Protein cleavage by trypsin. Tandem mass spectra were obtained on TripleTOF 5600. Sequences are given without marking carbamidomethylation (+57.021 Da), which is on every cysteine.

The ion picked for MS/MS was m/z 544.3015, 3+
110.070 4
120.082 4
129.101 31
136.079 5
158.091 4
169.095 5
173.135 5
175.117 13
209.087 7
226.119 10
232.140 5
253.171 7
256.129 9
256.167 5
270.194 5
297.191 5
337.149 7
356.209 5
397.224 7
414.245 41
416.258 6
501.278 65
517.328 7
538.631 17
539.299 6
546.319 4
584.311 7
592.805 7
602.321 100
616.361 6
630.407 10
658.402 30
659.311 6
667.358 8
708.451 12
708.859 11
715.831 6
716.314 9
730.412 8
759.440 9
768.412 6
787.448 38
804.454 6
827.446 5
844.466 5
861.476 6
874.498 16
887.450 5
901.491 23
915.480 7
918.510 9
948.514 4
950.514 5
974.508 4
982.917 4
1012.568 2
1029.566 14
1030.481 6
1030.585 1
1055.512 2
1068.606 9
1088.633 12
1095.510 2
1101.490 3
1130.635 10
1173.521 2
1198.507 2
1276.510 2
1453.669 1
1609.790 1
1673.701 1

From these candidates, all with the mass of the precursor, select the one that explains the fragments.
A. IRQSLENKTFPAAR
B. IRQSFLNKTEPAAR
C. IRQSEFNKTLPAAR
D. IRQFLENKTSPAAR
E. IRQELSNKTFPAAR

IRQFLENKTSPAAR, option D. Count of matched b and y ions: 3 for A, 4 for B, 3 for C, 12 for D and 3 for E.

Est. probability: 0.90
Fragment ions: 602.321: y(6), 501.278: y(5), 414.245: y(4), 787.448: b(6), 658.402: b(5), 901.491: b(7), 538.631: precursor-17^3, 1029.566: b(8), 175.117: y(1), 630.407: a(5), 1130.635: b(9), 256.129: internal-SPA, 730.412: y(7), 584.311: y(6)-18, 397.224: y(4)-17, 169.095: internal-PA, 270.194: b(2), 844.466: y(8), 827.446: y(8)-17, 120.082: imm. F, 158.091: y(1)-17, 1012.568: b(8)-17